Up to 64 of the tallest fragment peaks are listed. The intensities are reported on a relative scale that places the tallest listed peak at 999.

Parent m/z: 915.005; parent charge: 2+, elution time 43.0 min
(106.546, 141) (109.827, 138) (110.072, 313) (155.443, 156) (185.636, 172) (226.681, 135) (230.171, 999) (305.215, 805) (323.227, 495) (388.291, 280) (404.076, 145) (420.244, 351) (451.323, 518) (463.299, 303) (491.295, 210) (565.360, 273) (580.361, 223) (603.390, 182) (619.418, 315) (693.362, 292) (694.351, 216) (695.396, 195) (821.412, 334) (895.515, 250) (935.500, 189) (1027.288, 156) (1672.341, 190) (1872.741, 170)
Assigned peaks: 305.215 is tag ion | 451.323 is y1 | 463.299 is a1 | 491.295 is b1 | 580.361 is y2 | 693.362 is b3 | 695.396 is y3 | 821.412 is b4 | 895.515 is y5
Leading candidate: (+304.21)-WSDQLSLDEK(+304.21) 99%
Mods: a TMTpro tag on the N-terminus and a TMTpro tag on K10; Chemical formula: C69[13C]14H131N15[15N]4O26; Calculated monoisotopic mass: 1827.9864 Da; Matched intensity: 38%; Cleavages seen: 7 of 9; Protein match: WD repeat and FYVE domain-containing protein 3 (Wdfy3, Q6VNB8); Protein positions: 3316-3325

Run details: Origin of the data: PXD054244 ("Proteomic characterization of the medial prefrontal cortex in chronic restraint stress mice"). Sample source (organism): Mus musculus. Conditions of this sample: material: medial prefrontal cortex. The digesting enzyme was trypsin. The measurements were made on Orbitrap Fusion Lumos.